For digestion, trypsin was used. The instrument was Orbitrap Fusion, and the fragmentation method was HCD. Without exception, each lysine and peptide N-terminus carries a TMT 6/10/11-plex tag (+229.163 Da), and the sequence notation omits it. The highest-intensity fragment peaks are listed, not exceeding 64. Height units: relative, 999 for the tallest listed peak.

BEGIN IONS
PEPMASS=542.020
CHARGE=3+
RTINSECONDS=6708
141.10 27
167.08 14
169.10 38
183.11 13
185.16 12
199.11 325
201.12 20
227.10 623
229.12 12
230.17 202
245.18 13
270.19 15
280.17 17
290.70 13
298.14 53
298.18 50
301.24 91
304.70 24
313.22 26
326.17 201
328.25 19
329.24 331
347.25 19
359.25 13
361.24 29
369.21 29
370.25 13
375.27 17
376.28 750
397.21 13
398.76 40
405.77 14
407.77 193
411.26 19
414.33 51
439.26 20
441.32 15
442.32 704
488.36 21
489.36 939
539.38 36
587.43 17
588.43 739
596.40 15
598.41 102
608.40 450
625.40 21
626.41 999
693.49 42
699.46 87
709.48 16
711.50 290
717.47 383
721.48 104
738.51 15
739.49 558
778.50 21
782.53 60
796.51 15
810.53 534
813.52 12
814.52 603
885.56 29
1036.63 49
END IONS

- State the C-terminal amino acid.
  K (lysine).

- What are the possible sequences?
  VLPSIAPEVLK
Estimated probability: 0.99
Also possible: none in contention

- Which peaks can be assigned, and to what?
  376.28 y1
489.36 y2
245.18 y2++
588.43 y3
717.47 y4
814.52 y5
407.77 y5++
885.56 y6
329.24 b1
442.32 b2
539.38 b3
626.41 b4
739.49 b5
810.53 b6
1036.63 b8
359.25 y1-NH3
699.46 y4-H2O
796.51 y5-H2O
398.76 y5-H2O++
608.40 b4-H2O
721.48 b5-H2O
301.24 a1
414.33 a2
598.41 a4
711.50 a5
782.53 a6
141.10 AP-CO internal
169.10 AP internal
183.11 SI-H2O internal
199.11 PE-CO internal
201.12 SI internal
227.10 PE internal
229.12 EV internal
280.17 LPS-H2O internal
298.14 APE internal
298.18 LPS internal
326.17 PEV internal
369.21 PSIA internal
397.21 APEV internal
411.26 LPSI internal
439.26 PEVL internal
230.17 tag ion

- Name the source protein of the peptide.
  Prohibitin 1 (Phb1, P24156), residues 118 to 128.

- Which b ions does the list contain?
  b1, b2, b3, b4, b5, b6 and b8.